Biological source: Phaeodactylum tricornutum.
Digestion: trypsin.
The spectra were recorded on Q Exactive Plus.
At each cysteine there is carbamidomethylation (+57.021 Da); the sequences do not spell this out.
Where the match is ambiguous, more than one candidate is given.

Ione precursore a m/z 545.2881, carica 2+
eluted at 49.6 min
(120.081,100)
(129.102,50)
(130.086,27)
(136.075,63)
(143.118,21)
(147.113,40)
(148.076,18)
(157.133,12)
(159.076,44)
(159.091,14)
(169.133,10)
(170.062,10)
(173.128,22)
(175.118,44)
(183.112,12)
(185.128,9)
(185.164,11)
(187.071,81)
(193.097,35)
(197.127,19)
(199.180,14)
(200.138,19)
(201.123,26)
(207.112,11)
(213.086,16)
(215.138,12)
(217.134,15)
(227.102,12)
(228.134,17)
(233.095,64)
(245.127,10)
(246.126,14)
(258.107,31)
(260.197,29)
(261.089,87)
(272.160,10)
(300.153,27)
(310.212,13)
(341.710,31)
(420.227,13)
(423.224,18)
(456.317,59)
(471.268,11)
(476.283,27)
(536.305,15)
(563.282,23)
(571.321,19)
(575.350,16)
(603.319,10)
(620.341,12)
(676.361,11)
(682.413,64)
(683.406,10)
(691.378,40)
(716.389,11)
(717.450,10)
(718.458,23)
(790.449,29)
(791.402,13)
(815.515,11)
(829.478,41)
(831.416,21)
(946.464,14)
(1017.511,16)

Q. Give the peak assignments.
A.
147.113  y(1)+
260.197  y(2)+
456.317  y(4)+
682.413  y(6)+
341.710  y(6)++
829.478  y(7)+
261.089  b(2)+
129.102  y(1)-H2O+
130.086  y(1)-NH3+
233.095  a(2)+
310.212  PVI internal
423.224  PEPV internal
536.305  PEPVI internal
120.081  imm. F

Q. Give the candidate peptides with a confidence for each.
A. MEFPEPVIK
Confidence: 99%
Other candidates: none found